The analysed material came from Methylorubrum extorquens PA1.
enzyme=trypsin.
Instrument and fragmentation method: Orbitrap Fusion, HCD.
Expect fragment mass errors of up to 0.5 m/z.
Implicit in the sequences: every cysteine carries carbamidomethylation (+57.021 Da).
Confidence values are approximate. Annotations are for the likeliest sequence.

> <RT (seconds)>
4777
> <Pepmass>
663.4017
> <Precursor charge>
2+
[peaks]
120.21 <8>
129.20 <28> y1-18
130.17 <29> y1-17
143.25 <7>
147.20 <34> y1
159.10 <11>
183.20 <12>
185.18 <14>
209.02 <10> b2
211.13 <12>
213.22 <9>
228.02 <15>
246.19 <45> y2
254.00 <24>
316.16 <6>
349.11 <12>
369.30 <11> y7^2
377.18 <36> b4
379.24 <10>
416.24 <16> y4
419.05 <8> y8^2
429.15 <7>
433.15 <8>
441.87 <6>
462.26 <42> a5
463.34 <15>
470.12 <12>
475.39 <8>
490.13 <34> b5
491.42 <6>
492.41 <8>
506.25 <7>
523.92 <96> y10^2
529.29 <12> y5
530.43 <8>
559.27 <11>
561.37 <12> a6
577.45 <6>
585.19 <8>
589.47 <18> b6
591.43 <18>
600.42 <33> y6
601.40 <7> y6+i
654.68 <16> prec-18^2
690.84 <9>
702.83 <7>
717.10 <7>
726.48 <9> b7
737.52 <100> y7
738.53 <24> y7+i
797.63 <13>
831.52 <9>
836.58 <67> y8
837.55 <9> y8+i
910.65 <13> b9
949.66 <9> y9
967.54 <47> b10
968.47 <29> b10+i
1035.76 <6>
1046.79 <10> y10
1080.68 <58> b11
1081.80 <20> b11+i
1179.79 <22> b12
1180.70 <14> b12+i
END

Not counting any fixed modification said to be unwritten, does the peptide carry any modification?
Modified: yes (cyclisation to pyroglutamate on the N-terminus).

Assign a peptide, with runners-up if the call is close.
  [-17.0265]-QPAPLVHALGIVK 99%